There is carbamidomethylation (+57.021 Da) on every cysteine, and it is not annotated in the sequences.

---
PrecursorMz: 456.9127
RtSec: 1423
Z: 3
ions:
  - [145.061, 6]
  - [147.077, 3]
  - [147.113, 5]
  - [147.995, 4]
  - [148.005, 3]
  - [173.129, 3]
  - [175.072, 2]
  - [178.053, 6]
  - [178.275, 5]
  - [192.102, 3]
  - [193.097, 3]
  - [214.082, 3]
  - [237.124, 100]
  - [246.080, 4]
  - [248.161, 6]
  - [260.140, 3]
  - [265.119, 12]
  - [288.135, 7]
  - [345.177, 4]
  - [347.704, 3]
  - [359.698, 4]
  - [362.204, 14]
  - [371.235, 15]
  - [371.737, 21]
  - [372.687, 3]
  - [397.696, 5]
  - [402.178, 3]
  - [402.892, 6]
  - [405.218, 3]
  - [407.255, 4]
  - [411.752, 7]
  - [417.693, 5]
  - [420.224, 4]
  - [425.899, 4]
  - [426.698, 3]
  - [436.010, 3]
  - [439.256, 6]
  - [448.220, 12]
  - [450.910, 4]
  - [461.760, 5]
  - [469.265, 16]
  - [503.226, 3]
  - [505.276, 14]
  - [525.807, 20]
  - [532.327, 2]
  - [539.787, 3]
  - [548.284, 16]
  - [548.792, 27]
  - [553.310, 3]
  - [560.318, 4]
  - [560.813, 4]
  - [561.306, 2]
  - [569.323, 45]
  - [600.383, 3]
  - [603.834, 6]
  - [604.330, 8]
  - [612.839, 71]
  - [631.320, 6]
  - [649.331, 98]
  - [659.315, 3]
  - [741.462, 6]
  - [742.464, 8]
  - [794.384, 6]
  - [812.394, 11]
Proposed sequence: GSSSLDRLYSRK
ID confidence: 0.99
Not ruled out: nothing close
Mods: none | Chemical formula: C57H97N19O20 | Calculated mass: 1367.7157 Da | Precursor mass error: +0.4 ppm | Backbone bonds with an ion: 7 of 11 | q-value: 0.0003 | Precursor neutral mass: 1367.716 Da | Order taken from the database: G1-S2, R7-L8, Y9-R11
What each peak is:
147.113  y1
553.310  y4
411.752  y6^2
469.265  y7^2
525.807  y8^2
569.323  y9^2
612.839  y10^2
145.061  b2
560.318  y9-H2O^2
560.813  y9-NH3^2
603.834  y10-H2O^2
604.330  y10-NH3^2
214.082  b3-H2O
450.910  prec-H2O^3
Further peaks fit a co-eluting peptide: TYTWNTK (2+), giving y2 248.161, b2 265.119, y3 362.204, y4 548.284, y5 649.331, y6 812.394

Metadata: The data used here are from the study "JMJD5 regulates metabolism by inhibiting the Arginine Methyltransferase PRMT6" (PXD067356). Species in the dataset: Homo sapiens and Mus musculus. Sample details: genotype: JMJD5 wild type. Digestion of the proteins employed trypsin. Recorded with HCD fragmentation (instrument: Orbitrap Fusion Lumos).